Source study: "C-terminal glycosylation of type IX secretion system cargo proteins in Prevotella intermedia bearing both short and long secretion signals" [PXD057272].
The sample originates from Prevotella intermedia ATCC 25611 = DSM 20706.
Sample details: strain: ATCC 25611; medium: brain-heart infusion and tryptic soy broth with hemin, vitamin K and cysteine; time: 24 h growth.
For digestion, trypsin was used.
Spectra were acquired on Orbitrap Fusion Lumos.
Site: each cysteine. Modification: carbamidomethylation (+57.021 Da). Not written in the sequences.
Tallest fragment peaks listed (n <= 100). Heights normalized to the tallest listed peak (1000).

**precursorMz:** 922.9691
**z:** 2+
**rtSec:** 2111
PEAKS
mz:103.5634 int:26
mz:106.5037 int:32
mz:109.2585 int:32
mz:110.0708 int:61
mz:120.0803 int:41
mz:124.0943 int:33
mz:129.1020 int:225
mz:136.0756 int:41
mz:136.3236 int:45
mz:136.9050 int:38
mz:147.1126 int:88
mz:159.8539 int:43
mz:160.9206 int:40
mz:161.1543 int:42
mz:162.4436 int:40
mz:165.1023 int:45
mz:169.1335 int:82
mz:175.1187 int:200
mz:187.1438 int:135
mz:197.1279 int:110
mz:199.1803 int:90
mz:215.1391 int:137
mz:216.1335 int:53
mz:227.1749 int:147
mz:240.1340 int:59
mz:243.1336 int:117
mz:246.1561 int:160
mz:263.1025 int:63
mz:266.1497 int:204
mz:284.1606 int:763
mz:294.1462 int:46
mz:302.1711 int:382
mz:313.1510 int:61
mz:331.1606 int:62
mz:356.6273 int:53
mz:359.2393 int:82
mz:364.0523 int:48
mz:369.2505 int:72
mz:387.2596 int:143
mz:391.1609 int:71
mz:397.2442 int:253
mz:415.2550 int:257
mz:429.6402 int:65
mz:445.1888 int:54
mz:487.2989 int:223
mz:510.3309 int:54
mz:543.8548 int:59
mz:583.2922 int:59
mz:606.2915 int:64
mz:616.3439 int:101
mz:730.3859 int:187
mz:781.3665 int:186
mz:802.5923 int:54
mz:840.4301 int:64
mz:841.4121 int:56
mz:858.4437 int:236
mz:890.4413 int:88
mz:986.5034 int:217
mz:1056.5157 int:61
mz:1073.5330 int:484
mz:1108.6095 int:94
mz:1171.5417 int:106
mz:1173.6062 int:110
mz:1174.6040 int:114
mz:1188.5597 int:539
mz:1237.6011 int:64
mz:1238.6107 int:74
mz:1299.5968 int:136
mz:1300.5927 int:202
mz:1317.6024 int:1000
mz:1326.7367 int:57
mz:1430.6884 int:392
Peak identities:
175.12 → y1
246.16 → y2
359.24 → y3
487.30 → y4
616.34 → y5
730.39 → y6
858.44 → y7
986.50 → y8
1073.53 → y9
1188.56 → y10
1317.60 → y11
1430.69 → y12
302.17 → b3
415.26 → b4
840.43 → y7-H2O
841.41 → y7-NH3
1056.52 → y9-NH3
1171.54 → y10-NH3
1299.60 → y11-H2O
284.16 → b3-H2O
397.24 → b4-H2O
510.33 → b5-H2O
387.26 → a4
187.14 → int. TL-CO
197.13 → int. TL-H2O
199.18 → int. LI-CO
215.14 → int. TL
227.17 → int. LI
243.13 → int. IE
1300.59 → y11-H2O isotope
Proposed sequence: LSTLIEDSQQNEQLAR 95%
Molecular formula: C76H129N23O30
Theoretical neutral mass: 1843.9276 Da
Source protein: DegT/DnrJ/EryC1/StrS aminotransferase family protein (CTM58_02935, A0A2M8TT48)
Protein positions: 166-181
Organism: Prevotella intermedia
Neutral mass: 1843.924 Da
Order not fixed by the main ion series: L1-T3